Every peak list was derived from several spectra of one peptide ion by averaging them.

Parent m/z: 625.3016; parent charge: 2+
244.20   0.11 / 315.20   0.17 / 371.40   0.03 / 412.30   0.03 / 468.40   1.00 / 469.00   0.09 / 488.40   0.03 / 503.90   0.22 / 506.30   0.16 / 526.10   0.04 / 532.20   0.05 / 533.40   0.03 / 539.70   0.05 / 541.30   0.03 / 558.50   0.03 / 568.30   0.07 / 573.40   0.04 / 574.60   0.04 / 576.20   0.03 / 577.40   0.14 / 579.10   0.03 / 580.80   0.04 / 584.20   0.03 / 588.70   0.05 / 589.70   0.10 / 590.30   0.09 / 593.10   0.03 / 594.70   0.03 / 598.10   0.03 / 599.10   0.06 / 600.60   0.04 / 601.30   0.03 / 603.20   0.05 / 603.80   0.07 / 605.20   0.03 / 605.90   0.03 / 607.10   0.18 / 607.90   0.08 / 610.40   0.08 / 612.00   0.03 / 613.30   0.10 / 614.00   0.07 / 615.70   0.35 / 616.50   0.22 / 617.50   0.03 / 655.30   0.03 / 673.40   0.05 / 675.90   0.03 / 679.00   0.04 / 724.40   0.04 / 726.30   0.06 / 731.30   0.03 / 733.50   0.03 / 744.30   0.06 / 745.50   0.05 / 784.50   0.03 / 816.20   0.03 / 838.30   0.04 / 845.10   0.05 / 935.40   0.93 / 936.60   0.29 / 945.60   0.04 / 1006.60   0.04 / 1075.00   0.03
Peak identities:
506.30	y(4)
577.40	y(5) +A
724.40	y(6) +F
935.40	y(9) +PGG
468.40	y(9)++
1006.60	y(10) +A
503.90	y(10)++
244.20	b(3) +DGA
315.20	b(4) +A
412.30	b(5) +P
673.40	b(8) +GGF
744.30	b(9) +A
488.40	y(4)-H2O
655.30	b(8)-H2O
726.30	b(9)-H2O
936.60	y(9) M+1
Peptide matches:
* DGAAPGGFAPSFR, probability 0.99
Calculated monoisotopic mass: 1248.5887 Da
Backbone bonds with an ion: 6 of 12

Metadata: This one is from Schizosaccharomyces pombe. The experiment used CID for fragmentation. MS2 resolution: low (0.5 m/z tolerance).